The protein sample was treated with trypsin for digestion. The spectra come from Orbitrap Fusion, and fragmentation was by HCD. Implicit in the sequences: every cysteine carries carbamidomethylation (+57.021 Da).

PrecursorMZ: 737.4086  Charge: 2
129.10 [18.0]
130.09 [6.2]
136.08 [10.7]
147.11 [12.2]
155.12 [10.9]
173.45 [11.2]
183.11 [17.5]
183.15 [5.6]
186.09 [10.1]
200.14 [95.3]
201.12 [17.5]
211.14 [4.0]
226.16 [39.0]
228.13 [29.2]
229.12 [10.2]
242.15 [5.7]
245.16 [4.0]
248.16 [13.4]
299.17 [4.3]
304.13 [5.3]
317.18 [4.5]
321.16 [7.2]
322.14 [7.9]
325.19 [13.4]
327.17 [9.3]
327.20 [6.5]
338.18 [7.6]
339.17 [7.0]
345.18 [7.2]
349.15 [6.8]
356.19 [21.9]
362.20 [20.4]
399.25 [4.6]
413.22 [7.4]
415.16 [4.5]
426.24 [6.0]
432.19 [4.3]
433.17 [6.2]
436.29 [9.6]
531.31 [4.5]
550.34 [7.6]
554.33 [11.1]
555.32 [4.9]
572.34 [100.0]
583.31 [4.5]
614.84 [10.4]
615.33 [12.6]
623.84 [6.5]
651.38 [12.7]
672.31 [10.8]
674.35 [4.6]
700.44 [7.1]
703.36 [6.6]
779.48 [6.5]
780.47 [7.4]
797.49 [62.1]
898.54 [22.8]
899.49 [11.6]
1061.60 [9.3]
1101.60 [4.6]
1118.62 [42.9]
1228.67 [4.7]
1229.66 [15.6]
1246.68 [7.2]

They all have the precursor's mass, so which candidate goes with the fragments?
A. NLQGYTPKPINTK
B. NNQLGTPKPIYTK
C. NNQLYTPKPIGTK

Select A (NLQGYTPKPINTK).

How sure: near certain
Peak annotations: y1 at 147.11 | y2 at 248.16 | y3 at 362.20 | y5 at 572.34 | y6 at 700.44 | y7 at 797.49 | y7++ at 399.25 | y8 at 898.54 | y9 at 1061.60 | y10 at 1118.62 | y11 at 1246.68 | y11++ at 623.84 | b2 at 228.13 | b3 at 356.19 | b4 at 413.22 | y1-H2O at 129.10 | y1-NH3 at 130.09 | y3-NH3 at 345.18 | y5-H2O at 554.33 | y5-NH3 at 555.32 | y7-H2O at 779.48 | y7-NH3 at 780.47 | y10-NH3 at 1101.60 | y11-H2O at 1228.67 | y11-NH3 at 1229.66 | y11-H2O++ at 614.84 | y11-NH3++ at 615.33 | b3-H2O at 338.18 | b3-NH3 at 339.17 | a2 at 200.14 | internal PI-CO at 183.15 | internal QG at 186.09 | internal PI at 211.14 | internal PK at 226.16 | internal LQ at 242.15 | internal LQG at 299.17 | internal GYT-H2O at 304.13 | internal GYT at 322.14 | internal PIN at 325.19 | internal TPK at 327.20 | internal QGY at 349.15 | internal PINT at 426.24 | internal PKPI at 436.29 | internal PKPIN at 550.34 | internal PKPINT at 651.38 | immonium Y at 136.08